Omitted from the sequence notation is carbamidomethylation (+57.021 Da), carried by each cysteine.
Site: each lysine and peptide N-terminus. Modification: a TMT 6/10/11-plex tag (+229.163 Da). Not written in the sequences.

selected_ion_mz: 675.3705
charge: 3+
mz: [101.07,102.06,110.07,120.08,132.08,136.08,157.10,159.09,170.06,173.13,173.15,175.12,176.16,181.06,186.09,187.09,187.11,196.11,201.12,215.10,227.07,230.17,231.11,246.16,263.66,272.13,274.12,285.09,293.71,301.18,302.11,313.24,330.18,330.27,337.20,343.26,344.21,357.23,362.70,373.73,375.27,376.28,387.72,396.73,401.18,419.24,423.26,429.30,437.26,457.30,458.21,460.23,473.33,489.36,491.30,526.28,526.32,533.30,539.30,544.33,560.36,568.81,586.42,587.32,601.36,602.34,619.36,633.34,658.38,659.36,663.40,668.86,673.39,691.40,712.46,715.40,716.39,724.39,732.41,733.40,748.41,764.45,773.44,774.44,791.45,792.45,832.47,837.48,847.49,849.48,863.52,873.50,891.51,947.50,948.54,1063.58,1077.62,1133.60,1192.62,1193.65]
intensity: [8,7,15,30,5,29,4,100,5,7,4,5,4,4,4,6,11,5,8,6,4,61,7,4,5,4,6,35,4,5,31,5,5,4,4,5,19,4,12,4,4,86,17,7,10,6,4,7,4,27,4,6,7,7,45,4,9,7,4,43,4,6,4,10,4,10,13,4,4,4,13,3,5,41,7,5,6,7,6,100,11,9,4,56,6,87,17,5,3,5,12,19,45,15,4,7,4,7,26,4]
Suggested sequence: NISFTVWDVGGQDK
Estimated confidence: very strong
Theoretical neutral mass: 2023.0780 Da; Backbone bonds with an ion: 12 of 13
Matched peaks: {"159.09": "immonium W", "733.40": "y5", "792.45": "b5", "376.28": "y1", "230.17": "whole tag", "774.44": "b5-H2O", "891.51": "b6", "491.30": "y2", "544.33": "b3", "691.40": "b4", "302.11": "int(WD)", "120.08": "immonium F", "457.30": "b2", "1192.62": "b8", "344.21": "b1", "873.50": "b6-H2O", "832.47": "y6", "947.50": "y7", "619.36": "y3", "663.40": "a4", "863.52": "a6", "187.11": "int(DV-CO)", "602.34": "y3-NH3", "401.18": "int(VWD)", "526.32": "b3-H2O", "764.45": "a5", "201.12": "int(IS)", "101.07": "immonium Q", "429.30": "a2", "173.13": "int(IS-CO)", "215.10": "int(DV)", "274.12": "int(WD-CO)", "716.39": "y5-NH3", "301.18": "y3-H2O^2+", "673.39": "b4-H2O", "330.18": "y4-NH3^2+", "659.36": "y4-NH3", "272.13": "int(DVG)", "186.09": "int(GQ)", "157.10": "int(VG)", "246.16": "y2^2+", "601.36": "y3-H2O"}

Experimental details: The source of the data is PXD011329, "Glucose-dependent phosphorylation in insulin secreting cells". Organism: Rattus norvegicus. Protease: trypsin. MS instrument: LTQ Orbitrap Elite.